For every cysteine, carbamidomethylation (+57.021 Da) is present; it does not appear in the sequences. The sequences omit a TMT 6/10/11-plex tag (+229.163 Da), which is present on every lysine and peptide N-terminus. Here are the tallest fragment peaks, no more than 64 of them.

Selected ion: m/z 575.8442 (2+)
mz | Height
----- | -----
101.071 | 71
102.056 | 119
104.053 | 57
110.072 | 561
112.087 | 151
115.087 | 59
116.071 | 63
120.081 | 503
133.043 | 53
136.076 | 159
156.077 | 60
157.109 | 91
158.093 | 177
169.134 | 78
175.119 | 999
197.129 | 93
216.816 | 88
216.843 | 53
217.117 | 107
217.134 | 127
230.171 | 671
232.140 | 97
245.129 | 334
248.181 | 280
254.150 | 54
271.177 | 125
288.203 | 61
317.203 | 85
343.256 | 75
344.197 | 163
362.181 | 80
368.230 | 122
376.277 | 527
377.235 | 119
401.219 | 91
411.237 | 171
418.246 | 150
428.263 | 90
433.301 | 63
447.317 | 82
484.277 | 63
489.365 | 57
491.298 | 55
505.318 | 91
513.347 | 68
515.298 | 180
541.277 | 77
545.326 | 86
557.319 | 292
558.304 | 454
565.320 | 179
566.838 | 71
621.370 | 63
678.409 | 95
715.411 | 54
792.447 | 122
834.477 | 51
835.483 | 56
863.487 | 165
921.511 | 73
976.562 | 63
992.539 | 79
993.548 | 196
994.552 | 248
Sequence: STFINALR, 99%
Modifications: only the fixed ones
Molecular formula: C49[13C]4H88N13[15N]O14
Mass error: +2.6 ppm
Bond coverage: 7 of 7
Fragment annotation:
112.087 → imm(R-NH3)
120.081 → imm(F)
157.109 → y1-H2O+
158.093 → y1-NH3+
175.119 → y1+
230.171 → cleaved tag
271.177 → y2-NH3+
288.203 → y2+
317.203 → b1+
418.246 → b2+
565.320 → b3+
566.838 → precursor-H2O++
678.409 → b4+
792.447 → b5+
834.477 → y7+
863.487 → b6+
976.562 → b7+

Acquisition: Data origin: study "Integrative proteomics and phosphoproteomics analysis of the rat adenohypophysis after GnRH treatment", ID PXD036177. Material from Rattus norvegicus was analysed. The sample: material: adenohypophysis; multiplexed conditions: negative control and GnRH (gonadorelin) treated. Protease: trypsin. Data were collected with HCD fragmentation on Q Exactive HF.